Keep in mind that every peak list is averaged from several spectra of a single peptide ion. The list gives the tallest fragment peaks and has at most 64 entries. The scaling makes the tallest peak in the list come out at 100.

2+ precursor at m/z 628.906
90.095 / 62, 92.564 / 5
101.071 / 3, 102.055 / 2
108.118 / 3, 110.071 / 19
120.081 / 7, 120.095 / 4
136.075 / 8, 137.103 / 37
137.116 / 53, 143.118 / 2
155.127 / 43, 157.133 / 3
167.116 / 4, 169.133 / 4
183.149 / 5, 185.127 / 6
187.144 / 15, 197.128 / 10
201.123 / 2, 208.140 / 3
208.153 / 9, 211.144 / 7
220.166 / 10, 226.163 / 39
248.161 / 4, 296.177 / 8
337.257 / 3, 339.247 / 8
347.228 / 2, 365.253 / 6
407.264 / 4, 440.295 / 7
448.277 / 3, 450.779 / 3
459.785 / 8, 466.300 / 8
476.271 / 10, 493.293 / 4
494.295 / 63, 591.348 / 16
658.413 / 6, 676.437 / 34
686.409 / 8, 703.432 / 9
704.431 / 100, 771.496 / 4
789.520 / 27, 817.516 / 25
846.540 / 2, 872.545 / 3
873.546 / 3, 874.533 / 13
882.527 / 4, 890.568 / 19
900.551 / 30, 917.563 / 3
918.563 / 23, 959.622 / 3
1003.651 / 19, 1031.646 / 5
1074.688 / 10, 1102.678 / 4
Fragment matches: 102.06 [imm. E]; 137.12 [y1-H2O]; 155.13 [y1]; 157.13 [internal-LA-CO]; 183.15 [internal-PL-CO]; 185.13 [internal-LA]; 208.15 [y2-H2O]; 211.14 [internal-PL]; 226.16 [y2]; 296.18 [b5++]; 337.26 [a3]; 339.25 [y3]; 365.25 [b3]; 440.30 [y4]; 450.78 [b8-H2O++]; 459.79 [b8++]; 466.30 [a4]; 494.30 [b4]; 591.35 [b5]; 676.44 [a6]; 704.43 [b6]; 789.52 [a7]; 817.52 [b7]; 890.57 [a8]; 900.55 [b8-H2O]; 918.56 [b8]; 1003.65 [a9]; 1031.65 [b9]; 1074.69 [a10]; 1102.68 [b10]
Potential peptides:
  R[+10.0083]VVEPLITLAK[+8.0142] (0.99)
Modifications: a heavy SILAC label on R1 and a heavy SILAC label on K11
Chemical formula: C45[13C]12H103N9[15N]6O15
Cleavages seen: 8 of 10
Protein match: Large ribosomal subunit protein bL17 (rplQ, P0AG44)
Organism: Escherichia coli
Order taken from the database: R1-V3

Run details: The sample under study is from Escherichia coli. Ions fragmented via HCD.